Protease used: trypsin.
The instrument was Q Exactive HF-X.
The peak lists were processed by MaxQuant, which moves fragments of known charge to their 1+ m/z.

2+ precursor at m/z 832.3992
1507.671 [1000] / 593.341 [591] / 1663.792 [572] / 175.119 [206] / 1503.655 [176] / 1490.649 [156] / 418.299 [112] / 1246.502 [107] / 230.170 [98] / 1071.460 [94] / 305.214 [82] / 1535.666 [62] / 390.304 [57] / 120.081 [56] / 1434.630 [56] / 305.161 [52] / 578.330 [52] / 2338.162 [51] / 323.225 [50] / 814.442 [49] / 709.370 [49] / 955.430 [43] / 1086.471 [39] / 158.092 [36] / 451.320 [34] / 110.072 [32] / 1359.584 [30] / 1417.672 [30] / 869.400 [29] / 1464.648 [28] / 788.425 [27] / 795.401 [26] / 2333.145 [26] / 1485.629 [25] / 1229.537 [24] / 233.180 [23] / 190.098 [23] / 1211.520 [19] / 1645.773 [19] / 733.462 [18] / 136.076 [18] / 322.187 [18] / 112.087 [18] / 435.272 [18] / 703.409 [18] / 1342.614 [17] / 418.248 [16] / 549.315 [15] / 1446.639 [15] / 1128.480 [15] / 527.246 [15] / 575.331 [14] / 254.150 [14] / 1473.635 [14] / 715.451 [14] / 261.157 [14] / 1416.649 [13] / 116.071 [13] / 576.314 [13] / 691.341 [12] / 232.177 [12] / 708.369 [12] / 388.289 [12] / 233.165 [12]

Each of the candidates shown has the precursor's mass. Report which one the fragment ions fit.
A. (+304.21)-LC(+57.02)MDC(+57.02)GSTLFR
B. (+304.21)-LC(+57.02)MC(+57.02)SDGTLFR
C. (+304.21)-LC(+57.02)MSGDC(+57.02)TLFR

B; (+304.21)-LC(+57.02)MC(+57.02)SDGTLFR. Number of matched b and y ions: 12 for A, 17 for B and 12 for C.

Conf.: 99%
Peak assignments: 112.09: imm. R-NH3, 120.08: imm. F, 158.09: y1-NH3, 175.12: y1, 305.16: y2-NH3, 305.21: cleaved tag, 322.19: y2, 390.30: a1, 418.25: y3-NH3, 418.30: b1, 435.27: y3, 575.33: y5-H2O, 576.31: y5-NH3, 578.33: b2, 593.34: y5, 691.34: y6-NH3, 708.37: y6, 709.37: b3, 795.40: y7, 869.40: b4, 955.43: y8, 1071.46: b6, 1086.47: y9, 1128.48: b7, 1211.52: b8-H2O, 1229.54: b8, 1246.50: y10, 1342.61: b9, 1663.79: precursor